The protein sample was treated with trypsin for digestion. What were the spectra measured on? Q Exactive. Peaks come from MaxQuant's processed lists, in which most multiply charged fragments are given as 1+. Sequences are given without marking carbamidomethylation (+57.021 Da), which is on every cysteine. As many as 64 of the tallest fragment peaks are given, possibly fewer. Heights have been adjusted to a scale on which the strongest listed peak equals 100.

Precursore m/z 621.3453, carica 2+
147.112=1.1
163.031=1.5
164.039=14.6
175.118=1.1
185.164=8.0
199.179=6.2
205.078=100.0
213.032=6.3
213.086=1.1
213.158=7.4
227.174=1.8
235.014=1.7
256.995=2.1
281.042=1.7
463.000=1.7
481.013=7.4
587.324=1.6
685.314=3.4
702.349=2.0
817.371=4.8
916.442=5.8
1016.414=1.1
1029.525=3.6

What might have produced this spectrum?
  VLIVDDQNGIR (0.99)

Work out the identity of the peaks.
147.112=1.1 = none
163.031=1.5 = none
164.039=14.6 = none
175.118=1.1 = y1
185.164=8.0 = a2
199.179=6.2 = none
205.078=100.0 = none
213.032=6.3 = none
213.086=1.1 = none
213.158=7.4 = b2
227.174=1.8 = none
235.014=1.7 = none
256.995=2.1 = none
281.042=1.7 = none
463.000=1.7 = none
481.013=7.4 = none
587.324=1.6 = y5
685.314=3.4 = none
702.349=2.0 = y6
817.371=4.8 = y7
916.442=5.8 = y8
1016.414=1.1 = none
1029.525=3.6 = y9